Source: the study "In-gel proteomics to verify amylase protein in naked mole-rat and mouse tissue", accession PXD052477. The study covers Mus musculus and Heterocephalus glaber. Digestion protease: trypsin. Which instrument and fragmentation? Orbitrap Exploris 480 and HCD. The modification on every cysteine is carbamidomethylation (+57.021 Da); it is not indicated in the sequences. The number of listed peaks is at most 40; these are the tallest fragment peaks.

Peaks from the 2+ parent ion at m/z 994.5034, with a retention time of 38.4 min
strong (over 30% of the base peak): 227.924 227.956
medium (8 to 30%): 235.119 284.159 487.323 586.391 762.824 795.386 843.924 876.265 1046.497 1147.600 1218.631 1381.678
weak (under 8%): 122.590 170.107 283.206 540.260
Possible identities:
1. STIPHAYATANCDVGAVLK: 0.90
Modified residues: only the fixed ones
Molecular formula: C86H138N24O28S
Intensity explained: 38%
Backbone bonds with an ion: 7 of 18
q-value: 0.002
Observed mass: 1986.992 Da
Explained peaks:
843.924,y16++
1381.678,y13
1218.631,y12
795.386,y15++
586.391,y6
1147.600,y11
487.323,y5
284.159,b3-H2O
540.260,int(PHAYA)